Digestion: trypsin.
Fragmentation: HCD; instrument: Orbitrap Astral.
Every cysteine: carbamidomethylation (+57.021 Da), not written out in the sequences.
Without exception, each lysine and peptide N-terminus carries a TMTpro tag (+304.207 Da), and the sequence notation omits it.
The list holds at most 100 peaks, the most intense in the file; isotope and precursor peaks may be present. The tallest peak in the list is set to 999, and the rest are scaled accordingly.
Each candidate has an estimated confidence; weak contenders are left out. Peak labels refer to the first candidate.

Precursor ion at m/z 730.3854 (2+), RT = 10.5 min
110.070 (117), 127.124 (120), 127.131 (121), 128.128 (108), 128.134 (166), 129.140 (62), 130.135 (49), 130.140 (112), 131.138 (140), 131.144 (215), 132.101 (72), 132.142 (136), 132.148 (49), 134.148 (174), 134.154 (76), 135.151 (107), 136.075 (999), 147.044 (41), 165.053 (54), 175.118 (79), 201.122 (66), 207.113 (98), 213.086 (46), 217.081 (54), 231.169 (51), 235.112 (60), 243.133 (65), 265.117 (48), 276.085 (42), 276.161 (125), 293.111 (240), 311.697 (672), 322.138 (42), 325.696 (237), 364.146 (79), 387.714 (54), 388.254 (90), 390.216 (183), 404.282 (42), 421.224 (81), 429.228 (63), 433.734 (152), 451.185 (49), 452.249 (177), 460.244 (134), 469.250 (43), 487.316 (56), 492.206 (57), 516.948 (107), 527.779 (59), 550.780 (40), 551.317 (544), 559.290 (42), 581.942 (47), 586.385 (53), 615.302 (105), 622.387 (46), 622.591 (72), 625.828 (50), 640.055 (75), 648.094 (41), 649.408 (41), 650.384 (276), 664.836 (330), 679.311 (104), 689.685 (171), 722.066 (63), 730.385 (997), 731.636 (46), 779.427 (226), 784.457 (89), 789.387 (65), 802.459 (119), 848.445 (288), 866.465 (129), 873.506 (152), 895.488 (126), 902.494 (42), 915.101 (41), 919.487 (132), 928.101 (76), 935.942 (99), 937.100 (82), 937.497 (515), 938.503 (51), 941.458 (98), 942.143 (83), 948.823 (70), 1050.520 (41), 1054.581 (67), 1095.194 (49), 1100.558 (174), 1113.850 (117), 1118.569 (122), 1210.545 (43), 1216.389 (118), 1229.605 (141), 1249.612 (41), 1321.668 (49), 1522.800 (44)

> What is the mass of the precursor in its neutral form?
It is 1458.756 Da, since (m/z − 1.00728) × 2 gives that value.

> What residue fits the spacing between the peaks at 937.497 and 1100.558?
Difference 163.061, in line with tyrosine (Y) (residue mass 163.063).

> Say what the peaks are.
136.075	immonium Y
730.385	p(2+)
551.317	b2
937.497	b6
848.445	b5-18
650.384	b3
779.427	b4
131.144	tag reporter
452.249	b1
134.148	tag reporter
1100.558	b7
128.134	tag reporter
1229.605	b8
131.138	tag reporter
132.142	tag reporter
919.487	b6-18
866.465	b5
127.131	tag reporter
127.124	tag reporter
802.459	b5-64
130.140	tag reporter
128.128	tag reporter
135.151	tag reporter
364.146	int AYE
134.154	tag reporter
129.140	tag reporter
487.316	b2-64
586.385	b3-64
231.169	y2
938.503	b6+i
132.148	tag reporter
130.135	tag reporter
622.387	a3
322.138	int SAY

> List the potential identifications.
M(+15.99)VVESAYEVI
Match probability: 99%

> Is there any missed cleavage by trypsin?
Count: 0.

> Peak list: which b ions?
b1, b2, b3, b4, b5, b6, b7 and b8.

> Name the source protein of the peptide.
L-lactate dehydrogenase B chain (LDHB, P07195), residues 234 to 243.

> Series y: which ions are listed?
y2.